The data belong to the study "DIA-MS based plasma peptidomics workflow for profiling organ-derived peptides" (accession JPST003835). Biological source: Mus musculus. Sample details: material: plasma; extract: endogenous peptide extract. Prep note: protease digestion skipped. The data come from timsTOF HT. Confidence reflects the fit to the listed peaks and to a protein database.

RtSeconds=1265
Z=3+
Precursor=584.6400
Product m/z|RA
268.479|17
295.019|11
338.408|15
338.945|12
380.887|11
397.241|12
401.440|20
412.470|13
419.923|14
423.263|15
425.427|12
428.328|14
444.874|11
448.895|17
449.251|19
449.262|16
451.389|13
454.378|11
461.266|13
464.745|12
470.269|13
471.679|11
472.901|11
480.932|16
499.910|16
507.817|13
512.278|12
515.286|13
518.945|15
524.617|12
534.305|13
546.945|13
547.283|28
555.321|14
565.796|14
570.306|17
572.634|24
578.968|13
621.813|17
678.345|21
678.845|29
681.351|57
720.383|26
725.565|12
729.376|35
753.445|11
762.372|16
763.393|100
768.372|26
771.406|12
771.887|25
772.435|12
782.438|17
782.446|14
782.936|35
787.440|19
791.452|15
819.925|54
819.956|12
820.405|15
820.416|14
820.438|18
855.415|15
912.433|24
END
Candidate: LPVKVTDSGSSEEKLY, very strong, 99%
Mods: none
Precursor error: -0.4 ppm
Matched intensity: 27%
Cleavages seen: 8 of 15
Taxon: Mus musculus
Order not shown by the fragments: P2-D7, L15-Y16
Explained peaks:
423.263	y3
449.251	b9^2+
546.945	y15^3+
578.968	parent-NH3^3+
681.351	y5
720.383	b14-H2O^2+
729.376	b14^2+
753.445	b7
762.372	y14-H2O^2+
768.372	y6
819.925	y15^2+
855.415	y7
912.433	y8